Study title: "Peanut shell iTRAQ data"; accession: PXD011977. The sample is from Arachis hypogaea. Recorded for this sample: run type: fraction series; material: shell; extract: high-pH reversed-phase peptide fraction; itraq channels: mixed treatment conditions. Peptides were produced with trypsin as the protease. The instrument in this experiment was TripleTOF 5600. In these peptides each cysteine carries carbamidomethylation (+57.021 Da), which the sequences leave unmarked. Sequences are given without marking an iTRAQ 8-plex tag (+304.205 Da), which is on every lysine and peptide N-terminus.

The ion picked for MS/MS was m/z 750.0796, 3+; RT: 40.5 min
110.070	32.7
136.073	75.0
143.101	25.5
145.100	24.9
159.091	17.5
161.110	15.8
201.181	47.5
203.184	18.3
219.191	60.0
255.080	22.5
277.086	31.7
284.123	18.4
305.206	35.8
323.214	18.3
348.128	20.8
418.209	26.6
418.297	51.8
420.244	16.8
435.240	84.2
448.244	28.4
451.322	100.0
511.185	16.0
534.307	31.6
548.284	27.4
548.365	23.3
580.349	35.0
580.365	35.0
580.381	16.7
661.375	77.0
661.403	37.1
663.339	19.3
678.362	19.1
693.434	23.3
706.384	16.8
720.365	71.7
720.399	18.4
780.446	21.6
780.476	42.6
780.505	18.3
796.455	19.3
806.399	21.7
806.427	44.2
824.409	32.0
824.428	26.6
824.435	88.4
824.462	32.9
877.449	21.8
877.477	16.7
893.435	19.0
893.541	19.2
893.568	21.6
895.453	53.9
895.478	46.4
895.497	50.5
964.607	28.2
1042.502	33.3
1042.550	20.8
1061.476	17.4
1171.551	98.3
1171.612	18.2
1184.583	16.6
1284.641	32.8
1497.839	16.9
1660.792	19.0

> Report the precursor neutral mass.
It comes to 2247.217 Da, via (m/z − 1.00728) × 3.

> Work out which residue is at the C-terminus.
Lysine (K).

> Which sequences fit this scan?
- GDALYAM(+15.99)ELALSLEK [0.99]

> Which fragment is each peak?
| m/z | ion |
|---|---|
| 136.073 | immonium Y |
| 451.322 | y1 |
| 511.185 | internal-YAM(+15.99)E |
| 580.365 | y2 |
| 661.375 | b4 |
| 693.434 | y3 |
| 780.476 | y4 |
| 806.427 | b5-H2O |
| 824.435 | b5 |
| 877.477 | b6-H2O |
| 893.568 | y5 |
| 895.478 | b6 |
| 964.607 | y6 |
| 1042.502 | b7 |
| 1171.551 | b8 |
| 1284.641 | b9 |

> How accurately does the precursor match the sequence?
m/z calculated: 750.0833. Resulting error: -5.0 ppm.

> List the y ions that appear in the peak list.
y1, y2, y3, y4, y5 and y6.